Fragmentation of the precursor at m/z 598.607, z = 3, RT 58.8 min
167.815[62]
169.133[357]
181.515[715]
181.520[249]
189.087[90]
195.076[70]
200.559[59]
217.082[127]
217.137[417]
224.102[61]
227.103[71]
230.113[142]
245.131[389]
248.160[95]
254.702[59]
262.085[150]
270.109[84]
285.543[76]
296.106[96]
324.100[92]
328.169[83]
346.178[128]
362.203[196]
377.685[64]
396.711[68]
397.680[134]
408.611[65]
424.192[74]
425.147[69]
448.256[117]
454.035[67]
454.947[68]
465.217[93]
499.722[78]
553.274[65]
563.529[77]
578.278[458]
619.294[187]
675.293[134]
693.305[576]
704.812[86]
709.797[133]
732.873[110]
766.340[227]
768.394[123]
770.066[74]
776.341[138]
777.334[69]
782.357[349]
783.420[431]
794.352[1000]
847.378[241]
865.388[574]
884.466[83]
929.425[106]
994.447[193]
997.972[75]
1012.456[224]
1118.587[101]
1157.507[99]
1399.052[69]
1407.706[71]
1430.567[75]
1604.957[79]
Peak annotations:
248.160  y2 +TK
362.203  y3 +N
578.278  y5 +TD
693.305  y6 +D
794.352  y7 +T
397.680  y7++
865.388  y8 +A
1012.456  y9 +F
245.131  b2 +LM
619.294  b5 +LTC[Carbamidomethyl]
782.357  b6 +Y
929.425  b7 +F
230.113  y4-H2O++
675.293  y6-H2O
776.341  y7-H2O
847.378  y8-H2O
424.192  y8-H2O++
994.447  y9-H2O
1157.507  y10-H2O
709.797  y12-H2O++
766.340  y13-H2O++
217.137  a2
189.087  internal TD-CO
217.082  internal TD
262.085  internal TC[Carbamidomethyl]
296.106  internal C[Carbamidomethyl]Y-CO
324.100  internal C[Carbamidomethyl]Y
328.169  internal MLT-H2O
346.178  internal MLT
425.147  internal TC[Carbamidomethyl]Y
Peptide candidates:
  LMLTC[Carbamidomethyl]YFATDTDNTK: 95%
Molecular formula: C77H120N18O27S2; Calculated monoisotopic mass: 1792.8012 Da; Backbone bonds with an ion: 9 of 14; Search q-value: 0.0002; Source protein: MIR domain-containing protein (CHLRE_16g665450v5, A0A2K3CTW4); Protein positions: 1681-1695; Protein's organism: Chlamydomonas reinhardtii; Measured neutral mass: 1792.799 Da; Stretches of unproven order: L1-M2, L3-C5, T11-D12, T14-K15

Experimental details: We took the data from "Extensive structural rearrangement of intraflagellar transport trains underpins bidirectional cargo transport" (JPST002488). Sampled organism(s): Chlamydomonas reinhardtii. Sample conditions: strain: CC-4422 (dhc1b-3, mt+); genotype: dhc1b-3 temperature-sensitive dynein-2 heavy chain mutant; material: cilia; treatment: 34 °C for 10 hours, in situ DSSO cross-linking; medium: Tris-acetate-phosphate (TAP); extract: DSSO cross-linked peptides, size exclusion chromatography fraction; fraction: SEC C4. Digestion was done with trypsin. Instrument = Orbitrap Eclipse.